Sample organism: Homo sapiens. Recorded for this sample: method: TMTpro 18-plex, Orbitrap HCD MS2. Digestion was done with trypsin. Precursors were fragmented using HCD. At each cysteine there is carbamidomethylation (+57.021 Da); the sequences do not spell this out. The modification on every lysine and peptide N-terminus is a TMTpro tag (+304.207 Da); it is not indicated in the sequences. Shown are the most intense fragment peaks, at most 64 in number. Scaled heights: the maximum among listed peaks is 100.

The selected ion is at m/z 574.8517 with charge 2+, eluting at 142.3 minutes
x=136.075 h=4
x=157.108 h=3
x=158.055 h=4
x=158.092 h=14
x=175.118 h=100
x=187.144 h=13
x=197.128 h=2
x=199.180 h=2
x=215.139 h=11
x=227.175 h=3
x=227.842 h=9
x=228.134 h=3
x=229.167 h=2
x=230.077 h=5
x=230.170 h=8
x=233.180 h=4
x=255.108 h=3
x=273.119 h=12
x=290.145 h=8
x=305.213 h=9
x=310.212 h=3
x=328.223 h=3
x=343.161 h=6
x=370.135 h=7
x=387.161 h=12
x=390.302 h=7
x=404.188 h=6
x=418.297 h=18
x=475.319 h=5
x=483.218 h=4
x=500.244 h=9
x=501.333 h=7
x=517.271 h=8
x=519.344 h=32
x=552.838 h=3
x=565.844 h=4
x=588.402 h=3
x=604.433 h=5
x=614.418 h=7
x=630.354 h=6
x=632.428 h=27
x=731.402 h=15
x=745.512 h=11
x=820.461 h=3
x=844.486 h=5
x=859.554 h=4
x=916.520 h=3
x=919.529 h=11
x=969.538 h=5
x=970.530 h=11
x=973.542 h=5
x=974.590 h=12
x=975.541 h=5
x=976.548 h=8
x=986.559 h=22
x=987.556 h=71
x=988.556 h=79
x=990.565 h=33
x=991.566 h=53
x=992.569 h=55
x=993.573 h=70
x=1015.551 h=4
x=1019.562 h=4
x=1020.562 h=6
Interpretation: LTILNDR [99%]
Explained intensity: 38%; Bonds covered: 6 of 6; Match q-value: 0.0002; Observed mass: 1147.689 Da; Residues whose order the peaks leave open: none
Fragment matches:
* 157.11 = y1-H2O
* 158.09 = y1-NH3
* 175.12 = y1
* 273.12 = y2-NH3
* 290.15 = y2
* 305.21 = whole tag
* 310.21 = internal-TIL-H2O
* 328.22 = internal-TIL
* 343.16 = internal-LND
* 387.16 = y3-NH3
* 390.30 = a1
* 404.19 = y3
* 418.30 = b1
* 500.24 = y4-NH3
* 501.33 = b2-H2O
* 517.27 = y4
* 519.34 = b2
* 565.84 = parent-H2O²⁺
* 604.43 = a3
* 614.42 = b3-H2O
* 630.35 = y5
* 632.43 = b3
* 731.40 = y6
* 745.51 = b4
* 859.55 = b5